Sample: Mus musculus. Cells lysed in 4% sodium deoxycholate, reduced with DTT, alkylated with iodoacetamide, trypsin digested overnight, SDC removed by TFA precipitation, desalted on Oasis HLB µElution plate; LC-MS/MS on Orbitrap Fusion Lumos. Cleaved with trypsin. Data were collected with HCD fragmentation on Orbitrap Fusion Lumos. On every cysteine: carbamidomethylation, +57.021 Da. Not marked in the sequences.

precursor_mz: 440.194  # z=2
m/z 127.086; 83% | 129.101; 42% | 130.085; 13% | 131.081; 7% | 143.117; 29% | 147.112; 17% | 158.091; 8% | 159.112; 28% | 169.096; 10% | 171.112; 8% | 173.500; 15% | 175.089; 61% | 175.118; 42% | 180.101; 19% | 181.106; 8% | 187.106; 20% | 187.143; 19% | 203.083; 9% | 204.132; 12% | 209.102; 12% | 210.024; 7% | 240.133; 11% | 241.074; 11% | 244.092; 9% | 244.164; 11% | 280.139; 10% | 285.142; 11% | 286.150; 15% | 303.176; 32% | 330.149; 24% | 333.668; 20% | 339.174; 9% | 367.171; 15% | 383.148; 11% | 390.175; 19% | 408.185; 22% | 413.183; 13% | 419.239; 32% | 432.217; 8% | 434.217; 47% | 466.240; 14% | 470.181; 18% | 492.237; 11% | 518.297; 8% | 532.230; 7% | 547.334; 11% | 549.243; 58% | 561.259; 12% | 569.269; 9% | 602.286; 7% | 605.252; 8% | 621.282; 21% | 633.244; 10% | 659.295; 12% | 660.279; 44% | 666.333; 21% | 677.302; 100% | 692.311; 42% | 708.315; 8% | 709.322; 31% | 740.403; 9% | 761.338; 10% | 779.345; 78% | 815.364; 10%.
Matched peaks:
175.118,y1 +R
303.176,y2 +Q
434.217,y3 +M
549.243,y4 +D
677.302,y5 +Q
203.083,b2 +AM
158.091,y1-NH3
286.150,y2-NH3
659.295,y5-H2O
660.279,y5-NH3
330.149,y5-H2O^2
175.089,a2
Suggested sequence: AMQDMQR
Probability: 0.99
Modified residues: none
Formula: C33H58N12O12S2
Monoisotopic mass: 878.3739 Da
Explained intensity: 33%
Bonds covered: 5 of 6
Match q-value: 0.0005
Protein: Opioid growth factor receptor (Ogfr, Q99PG2)
Residues: 58-64
Taxon: Mus musculus
Neutral mass: 878.373 Da